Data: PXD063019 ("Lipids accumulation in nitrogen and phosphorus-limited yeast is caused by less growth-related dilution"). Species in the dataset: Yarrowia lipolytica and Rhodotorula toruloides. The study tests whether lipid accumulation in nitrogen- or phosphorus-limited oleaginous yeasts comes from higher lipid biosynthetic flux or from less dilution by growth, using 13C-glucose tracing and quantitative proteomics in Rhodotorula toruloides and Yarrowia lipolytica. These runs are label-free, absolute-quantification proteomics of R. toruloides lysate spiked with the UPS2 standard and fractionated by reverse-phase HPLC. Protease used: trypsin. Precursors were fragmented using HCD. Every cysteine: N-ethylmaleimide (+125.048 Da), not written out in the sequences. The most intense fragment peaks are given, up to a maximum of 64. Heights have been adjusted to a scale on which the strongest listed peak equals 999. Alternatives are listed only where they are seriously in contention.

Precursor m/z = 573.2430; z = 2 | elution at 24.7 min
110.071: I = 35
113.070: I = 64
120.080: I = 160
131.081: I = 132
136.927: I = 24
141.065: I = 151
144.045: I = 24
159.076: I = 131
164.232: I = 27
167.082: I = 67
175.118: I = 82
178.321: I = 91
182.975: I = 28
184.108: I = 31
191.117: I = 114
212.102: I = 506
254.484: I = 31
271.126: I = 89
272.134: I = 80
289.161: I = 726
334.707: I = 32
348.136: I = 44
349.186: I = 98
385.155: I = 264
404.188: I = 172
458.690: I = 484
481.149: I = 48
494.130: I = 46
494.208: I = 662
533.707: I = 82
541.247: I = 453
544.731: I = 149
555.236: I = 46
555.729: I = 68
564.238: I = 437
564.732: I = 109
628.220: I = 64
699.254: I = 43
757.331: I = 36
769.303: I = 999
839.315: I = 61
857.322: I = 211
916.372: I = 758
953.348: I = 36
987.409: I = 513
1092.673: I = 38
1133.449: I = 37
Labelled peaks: y1+ = 175.118; y2+ = 289.161; y3+ = 404.188; y4+ = 541.247; y4++ = 271.126; y5+ = 769.303; y5++ = 385.155; y6+ = 916.372; y6++ = 458.690; y7+ = 987.409; y7++ = 494.208; y8++ = 544.731; b2+ = 159.076; b7+ = 857.322; y2-NH3+ = 272.134; b2-H2O+ = 141.065; b3-H2O+ = 212.102; b7-H2O+ = 839.315; b8-H2O+ = 953.348; a2+ = 131.081; parent-H2O++ = 564.238; parent-NH3++ = 564.732; internal-CHD = 481.149; internal-FCHD = 628.220; imm(H) = 110.071; imm(F) = 120.080
Interpretation: GTAFCHDNR (high, 99%)
Formula: C47H68N16O16S; Calculated mass: 1144.4720 Da; Precursor mass error: -0.5 ppm; Matched intensity: 88%; Cleavages seen: 8 of 8; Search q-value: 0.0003